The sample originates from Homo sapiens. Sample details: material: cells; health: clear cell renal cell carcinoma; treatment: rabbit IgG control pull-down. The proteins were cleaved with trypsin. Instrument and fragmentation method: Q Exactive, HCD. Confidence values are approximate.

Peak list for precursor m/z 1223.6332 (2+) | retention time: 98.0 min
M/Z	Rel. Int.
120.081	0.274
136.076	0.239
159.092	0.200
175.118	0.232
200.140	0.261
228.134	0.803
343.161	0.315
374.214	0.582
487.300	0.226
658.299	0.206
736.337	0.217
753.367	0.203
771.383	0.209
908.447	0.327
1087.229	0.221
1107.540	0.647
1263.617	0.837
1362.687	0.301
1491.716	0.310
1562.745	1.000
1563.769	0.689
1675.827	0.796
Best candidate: NLDLDSIIAEVRAQYEEIAQR
Certainty: 99%
PTMs: none
Formula: C105H172N30O37
Precursor mass error: +0.8 ppm
Bond coverage: 9 of 20
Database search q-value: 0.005
Source protein: Keratin, type II cytoskeletal 4 (KRT4, P19013)
Location: 301-321
Precursor neutral mass: 2445.252 Da
Stretches of unproven order: N1-L2, L4-S6, I8-R12, A13-Q14, Y15-E17, A19-Q20
Identified fragments:
- 228.134: b2
- 1107.540: y9
- 374.214: y3
- 908.447: y7
- 343.161: b3
- 200.140: a2
- 136.076: immonium Y
- 175.118: y1
- 487.300: y4
- 771.383: b7
- 658.299: b6
- 753.367: b7-H2O